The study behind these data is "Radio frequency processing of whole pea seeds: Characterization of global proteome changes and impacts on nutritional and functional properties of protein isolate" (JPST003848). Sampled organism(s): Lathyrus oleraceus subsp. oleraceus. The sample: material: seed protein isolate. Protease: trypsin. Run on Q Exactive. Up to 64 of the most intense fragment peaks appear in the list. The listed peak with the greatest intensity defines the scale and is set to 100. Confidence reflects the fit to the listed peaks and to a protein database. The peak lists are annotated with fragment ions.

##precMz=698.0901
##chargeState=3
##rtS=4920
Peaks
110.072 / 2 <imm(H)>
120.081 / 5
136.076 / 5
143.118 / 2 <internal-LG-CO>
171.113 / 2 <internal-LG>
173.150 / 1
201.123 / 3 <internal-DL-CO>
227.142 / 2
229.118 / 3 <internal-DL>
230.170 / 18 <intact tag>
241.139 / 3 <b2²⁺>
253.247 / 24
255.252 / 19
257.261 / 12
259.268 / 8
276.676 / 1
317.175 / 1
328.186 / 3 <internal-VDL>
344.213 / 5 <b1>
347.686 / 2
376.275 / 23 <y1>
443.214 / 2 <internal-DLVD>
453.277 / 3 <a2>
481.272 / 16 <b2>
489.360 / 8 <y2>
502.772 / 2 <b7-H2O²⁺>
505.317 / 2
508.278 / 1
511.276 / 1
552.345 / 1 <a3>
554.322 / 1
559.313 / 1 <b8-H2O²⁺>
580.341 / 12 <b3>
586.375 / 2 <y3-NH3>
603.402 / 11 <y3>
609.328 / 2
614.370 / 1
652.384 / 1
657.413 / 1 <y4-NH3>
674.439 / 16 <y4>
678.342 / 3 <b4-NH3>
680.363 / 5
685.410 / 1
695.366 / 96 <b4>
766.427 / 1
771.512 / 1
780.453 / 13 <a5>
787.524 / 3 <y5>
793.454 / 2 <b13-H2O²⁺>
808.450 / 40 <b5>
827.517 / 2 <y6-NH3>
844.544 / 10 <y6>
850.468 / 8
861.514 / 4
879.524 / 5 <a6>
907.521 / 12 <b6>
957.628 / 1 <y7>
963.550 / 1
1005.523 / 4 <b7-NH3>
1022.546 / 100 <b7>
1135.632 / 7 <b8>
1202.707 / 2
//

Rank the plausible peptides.
1. [TMT6plex]-NHVDLVDLLGIANLK[TMT6plex] - 0.99

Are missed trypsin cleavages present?
None present.

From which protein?
serine--tRNA ligase (KIW84_064047, A0A9D5AAJ3, Pisum sativum), residues 142 to 156.

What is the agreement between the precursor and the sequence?
From the calculated m/z, 698.0892, an error of +1.3 ppm follows.

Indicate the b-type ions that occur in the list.
b1, b2, b3, b4, b5, b6, b7 and b8.